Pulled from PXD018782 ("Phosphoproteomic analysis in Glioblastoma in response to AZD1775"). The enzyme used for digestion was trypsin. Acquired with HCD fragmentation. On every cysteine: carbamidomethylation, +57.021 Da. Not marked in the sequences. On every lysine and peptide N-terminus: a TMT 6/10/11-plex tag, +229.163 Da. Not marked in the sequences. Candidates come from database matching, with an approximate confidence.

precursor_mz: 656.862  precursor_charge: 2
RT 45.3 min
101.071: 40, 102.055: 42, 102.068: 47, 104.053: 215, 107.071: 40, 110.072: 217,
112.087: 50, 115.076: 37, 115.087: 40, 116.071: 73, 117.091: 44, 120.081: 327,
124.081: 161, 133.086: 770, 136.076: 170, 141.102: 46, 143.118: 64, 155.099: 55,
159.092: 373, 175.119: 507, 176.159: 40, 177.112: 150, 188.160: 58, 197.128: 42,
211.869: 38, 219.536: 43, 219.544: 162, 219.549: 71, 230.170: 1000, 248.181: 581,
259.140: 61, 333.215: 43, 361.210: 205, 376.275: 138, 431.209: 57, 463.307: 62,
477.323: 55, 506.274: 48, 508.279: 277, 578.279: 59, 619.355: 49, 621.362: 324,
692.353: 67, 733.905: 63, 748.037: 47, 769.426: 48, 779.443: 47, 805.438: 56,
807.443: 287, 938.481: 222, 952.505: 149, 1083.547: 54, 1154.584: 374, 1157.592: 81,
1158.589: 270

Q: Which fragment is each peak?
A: {"y1": 175.119, "y4": 506.274, "y5": 692.353, "y6": 805.438, "y7": 952.505, "b1": 361.210, "b2": 508.279, "b3": 621.362, "b4": 807.443, "b5": 938.481, "y2-NH3": 259.140, "a1": 333.215, "a4": 779.443, "int(LWM)": 431.209, "int(FLWM)": 578.279, "M immonium": 104.053, "R-NH3 immonium": 112.087, "F immonium": 120.081, "W immonium": 159.092, "tag ion": 230.170}

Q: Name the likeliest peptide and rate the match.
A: MFLWMVTR (0.99)

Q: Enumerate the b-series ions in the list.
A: b1, b2, b3, b4 and b5.